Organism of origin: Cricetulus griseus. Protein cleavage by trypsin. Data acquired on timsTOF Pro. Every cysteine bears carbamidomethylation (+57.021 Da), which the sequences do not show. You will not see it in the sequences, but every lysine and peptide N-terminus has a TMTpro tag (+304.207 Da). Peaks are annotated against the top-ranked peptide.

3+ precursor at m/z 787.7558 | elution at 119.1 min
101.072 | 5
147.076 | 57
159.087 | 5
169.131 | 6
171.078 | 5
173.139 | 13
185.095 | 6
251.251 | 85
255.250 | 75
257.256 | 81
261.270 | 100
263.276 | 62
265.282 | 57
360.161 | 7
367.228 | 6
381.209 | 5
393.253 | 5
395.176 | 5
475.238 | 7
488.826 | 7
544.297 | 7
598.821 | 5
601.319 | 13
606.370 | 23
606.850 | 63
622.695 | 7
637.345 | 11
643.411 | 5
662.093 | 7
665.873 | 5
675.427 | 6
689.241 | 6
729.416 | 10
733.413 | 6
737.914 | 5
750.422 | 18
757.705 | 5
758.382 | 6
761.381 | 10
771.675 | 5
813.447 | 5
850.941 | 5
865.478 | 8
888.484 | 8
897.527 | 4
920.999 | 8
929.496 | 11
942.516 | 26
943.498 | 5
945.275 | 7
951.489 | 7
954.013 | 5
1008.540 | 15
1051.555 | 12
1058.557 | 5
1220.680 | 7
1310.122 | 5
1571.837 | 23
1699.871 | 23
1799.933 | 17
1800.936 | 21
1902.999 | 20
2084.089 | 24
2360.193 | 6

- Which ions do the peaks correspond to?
  y1 +Q: 147.076
b5++: 606.850
b8 +PFD: 1571.837
b9 +Q: 1699.871
b10 +T: 1800.936
b11++ +T: 951.489
b13++ +IS: 1051.555
y5-NH3: 544.297
b13-H2O: 2084.089
imm. Q: 101.072

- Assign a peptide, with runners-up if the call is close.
  MQTDKPFDQTTISLQ, 99%

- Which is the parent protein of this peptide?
  Calponin (Cnn3, A0A3L7IED2), residues 193 to 207 (shared; other genes: 3).

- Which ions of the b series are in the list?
  b5, b8, b9, b10, b11 and b13.

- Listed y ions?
  y1.